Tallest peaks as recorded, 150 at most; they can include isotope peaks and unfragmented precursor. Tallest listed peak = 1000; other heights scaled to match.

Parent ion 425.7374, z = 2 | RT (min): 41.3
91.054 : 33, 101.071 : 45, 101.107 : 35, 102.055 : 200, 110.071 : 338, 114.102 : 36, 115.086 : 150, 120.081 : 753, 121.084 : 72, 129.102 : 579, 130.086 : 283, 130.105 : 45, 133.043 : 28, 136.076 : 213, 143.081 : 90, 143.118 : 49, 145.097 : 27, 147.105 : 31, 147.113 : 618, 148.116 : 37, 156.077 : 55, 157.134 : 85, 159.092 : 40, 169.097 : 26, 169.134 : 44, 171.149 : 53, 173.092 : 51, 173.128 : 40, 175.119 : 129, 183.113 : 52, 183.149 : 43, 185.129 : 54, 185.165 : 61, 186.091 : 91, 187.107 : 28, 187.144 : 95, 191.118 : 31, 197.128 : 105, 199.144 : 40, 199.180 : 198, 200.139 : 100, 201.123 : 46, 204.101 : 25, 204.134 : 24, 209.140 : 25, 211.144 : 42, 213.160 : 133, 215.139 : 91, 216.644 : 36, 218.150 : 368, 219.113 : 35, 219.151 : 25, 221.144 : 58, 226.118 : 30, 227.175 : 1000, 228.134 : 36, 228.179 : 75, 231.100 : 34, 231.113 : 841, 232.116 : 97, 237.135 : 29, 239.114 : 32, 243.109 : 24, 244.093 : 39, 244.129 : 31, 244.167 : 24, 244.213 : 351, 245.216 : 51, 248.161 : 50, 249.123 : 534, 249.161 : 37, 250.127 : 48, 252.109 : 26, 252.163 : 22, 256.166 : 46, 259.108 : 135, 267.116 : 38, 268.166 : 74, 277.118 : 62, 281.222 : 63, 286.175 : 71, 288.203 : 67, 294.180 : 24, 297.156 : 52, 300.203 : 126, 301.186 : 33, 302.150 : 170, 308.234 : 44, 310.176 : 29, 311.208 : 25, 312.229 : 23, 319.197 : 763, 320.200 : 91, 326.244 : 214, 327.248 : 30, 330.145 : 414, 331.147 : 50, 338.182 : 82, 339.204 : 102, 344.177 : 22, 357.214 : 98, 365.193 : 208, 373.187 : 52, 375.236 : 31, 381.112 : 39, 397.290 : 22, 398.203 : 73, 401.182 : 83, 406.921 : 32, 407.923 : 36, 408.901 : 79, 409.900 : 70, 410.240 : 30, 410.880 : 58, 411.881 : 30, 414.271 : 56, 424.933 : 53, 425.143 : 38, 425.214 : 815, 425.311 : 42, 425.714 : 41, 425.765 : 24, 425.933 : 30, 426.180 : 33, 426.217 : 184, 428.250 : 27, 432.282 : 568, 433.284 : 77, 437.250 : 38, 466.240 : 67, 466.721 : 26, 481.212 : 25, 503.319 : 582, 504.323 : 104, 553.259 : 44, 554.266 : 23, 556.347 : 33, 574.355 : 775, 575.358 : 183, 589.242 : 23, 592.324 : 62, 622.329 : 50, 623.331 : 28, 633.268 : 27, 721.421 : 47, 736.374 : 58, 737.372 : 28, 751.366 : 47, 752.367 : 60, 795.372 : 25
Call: EFAAITAK
Probability correct: 0.99
Alternatives: none
Mods: none; Monoisotopic mass: 849.4596 Da; Error: +0.7 ppm; Share of listed intensity explained: 51%; From protein: Phosphoglucomutase/phosphomannomutase family protein (EHI_185280, C4M3Z6); Position in protein: 113-120
Annotated peaks: imm. K at 101.107 | a(1)+ at 102.055 | internal AA-CO at 115.086 | imm. F at 120.081 | imm. F 13C at 121.084 | y(1)-H2O+ at 129.102 | y(1)-NH3+ at 130.086 | y(1)-H2O+ 13C at 130.105 | internal AA at 143.081 | internal TA-CO at 145.097 | y(1)+ at 147.113 | y(1)+ 13C at 148.116 | internal AI-CO at 157.134 | internal TA at 173.092 | internal AI at 185.129 | internal IT-CO at 187.144 | internal FA-CO at 191.118 | internal IT-H2O at 197.128 | y(2)-H2O+ at 200.139 | y(2)-NH3+ at 201.123 | internal IT at 215.139 | y(4)++ at 216.644 | y(2)+ at 218.150 | internal FA at 219.113 | y(2)+ 13C at 219.151 | a(2)+ at 249.123 | a(2)+ 13C at 250.127 | y(5)++ at 252.163 | internal AAI at 256.166 | b(2)-H2O+ at 259.108 | internal AIT-H2O at 268.166 | b(2)+ at 277.118 | internal AIT at 286.175 | y(3)-H2O+ at 301.186 | y(3)+ at 319.197 | y(3)+ 13C at 320.200 | b(3)-H2O+ at 330.145 | b(3)-H2O+ 13C at 331.147 | internal AAIT at 357.214 | b(4)-H2O+ at 401.182 | y(4)-H2O+ at 414.271 | y(4)+ at 432.282 | y(4)+ 13C at 433.284 | y(5)+ at 503.319 | y(5)+ 13C at 504.323 | y(6)-H2O+ at 556.347 | y(6)+ at 574.355 | y(6)+ 13C at 575.358 | y(7)+ at 721.421

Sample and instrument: Organism(s): Entamoeba histolytica HM-1:IMSS. Sample conditions: strain: HM-1:IMSS; material: trophozoites; genotype: HA-EhRacM overexpression; treatment: DSP crosslinking; medium: BIS medium; extract: anti-HA co-immunoprecipitation eluate. The proteins underwent trypsin digestion. The instrument was Orbitrap Fusion Lumos.